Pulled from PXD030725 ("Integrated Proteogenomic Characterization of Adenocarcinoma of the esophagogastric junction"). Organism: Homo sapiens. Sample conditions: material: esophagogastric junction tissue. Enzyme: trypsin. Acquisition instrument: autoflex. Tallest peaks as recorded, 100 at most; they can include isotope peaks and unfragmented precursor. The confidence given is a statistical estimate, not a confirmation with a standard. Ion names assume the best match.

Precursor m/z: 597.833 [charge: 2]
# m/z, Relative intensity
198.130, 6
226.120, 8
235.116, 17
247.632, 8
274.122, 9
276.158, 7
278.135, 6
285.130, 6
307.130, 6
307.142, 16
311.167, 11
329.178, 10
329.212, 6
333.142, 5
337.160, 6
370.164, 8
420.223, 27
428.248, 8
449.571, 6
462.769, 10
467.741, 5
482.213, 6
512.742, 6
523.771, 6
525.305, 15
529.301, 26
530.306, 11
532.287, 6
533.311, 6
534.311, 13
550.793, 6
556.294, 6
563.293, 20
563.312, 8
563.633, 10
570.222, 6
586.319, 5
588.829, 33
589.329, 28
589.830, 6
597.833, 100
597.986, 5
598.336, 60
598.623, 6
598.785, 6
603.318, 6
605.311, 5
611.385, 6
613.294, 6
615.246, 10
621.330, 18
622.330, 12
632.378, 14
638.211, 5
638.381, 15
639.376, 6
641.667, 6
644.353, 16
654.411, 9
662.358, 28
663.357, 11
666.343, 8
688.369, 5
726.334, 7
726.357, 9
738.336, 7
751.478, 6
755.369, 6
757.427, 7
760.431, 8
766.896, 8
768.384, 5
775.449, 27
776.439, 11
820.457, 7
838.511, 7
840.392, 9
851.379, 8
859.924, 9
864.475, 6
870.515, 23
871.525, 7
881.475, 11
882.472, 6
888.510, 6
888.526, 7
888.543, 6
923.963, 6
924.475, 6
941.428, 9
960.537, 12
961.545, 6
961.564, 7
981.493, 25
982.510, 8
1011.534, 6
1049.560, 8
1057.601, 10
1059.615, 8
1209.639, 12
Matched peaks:
y2 +C[Carbamidomethyl]K 307.142
y3 +I 420.223
y4 +L 533.311
y5 +V 632.378
y6 +Q 760.431
y8 +SL 960.537
y9 +P 1057.601
y9++ 529.301
b2 +HP 235.116
b5 +SLQ 563.293
b6 +V 662.358
b7 +L 775.449
b8 +I 888.526
b6-H2O 644.353
b7-H2O 757.427
b8-H2O 870.515
p-H2O++ 588.829
p++ 597.833
internal-SLQ-H2O 311.167
internal-SLQ 329.178
internal-SLQV 428.248
internal-PSLQVL 638.381
p-H2O++ 13C 589.329
p-H2O++ 13C2 589.830
p++ 13C 598.336
b6 13C 663.357
b8-H2O 13C 871.525
y8 13C 961.545
Best hit: HPSLQVLIC[Carbamidomethyl]K
Assignment confidence: 99%
Calculated monoisotopic mass: 1193.6591 Da
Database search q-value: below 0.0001
From protein: Transcriptional regulator ATRX (ATRX, P46100)
Position in protein: 189-198
Organism: Homo sapiens
Stretches of unproven order: S3-L4, C9-K10